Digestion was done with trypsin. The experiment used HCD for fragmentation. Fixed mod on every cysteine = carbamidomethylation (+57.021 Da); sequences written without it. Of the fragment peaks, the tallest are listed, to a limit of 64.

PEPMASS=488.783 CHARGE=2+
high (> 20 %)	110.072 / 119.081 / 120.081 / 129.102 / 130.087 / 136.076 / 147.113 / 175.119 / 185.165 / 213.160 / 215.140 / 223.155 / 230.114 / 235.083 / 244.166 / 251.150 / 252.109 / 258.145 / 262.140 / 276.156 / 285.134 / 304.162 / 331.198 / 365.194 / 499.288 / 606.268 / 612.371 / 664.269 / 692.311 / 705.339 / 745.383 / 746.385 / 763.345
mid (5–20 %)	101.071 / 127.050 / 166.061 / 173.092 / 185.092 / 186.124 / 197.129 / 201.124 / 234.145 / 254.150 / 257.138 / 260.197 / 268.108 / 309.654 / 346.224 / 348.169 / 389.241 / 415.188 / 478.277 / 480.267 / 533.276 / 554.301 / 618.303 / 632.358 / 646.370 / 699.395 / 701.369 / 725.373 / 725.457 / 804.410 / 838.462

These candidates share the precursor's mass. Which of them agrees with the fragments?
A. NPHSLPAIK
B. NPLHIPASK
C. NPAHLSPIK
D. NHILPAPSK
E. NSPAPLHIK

Option D. b and y ions matched in the spectrum: 2 for A, 2 for B, 3 for C, 10 for D and 2 for E.

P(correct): 99%
Assignments: y1 +K 147.113, y2 +S 234.145, y3 +P 331.198, y5 +PA 499.288, y6 +L 612.371, y7 +I 725.457, b2 +NH 252.109, b3 +I 365.194, b4 +L 478.277, b6 +PA 646.370, y1-H2O 129.102, y1-NH3 130.087, b2-NH3 235.083, b3-NH3 348.169, precursor-NH3++ 480.267, immonium H 110.072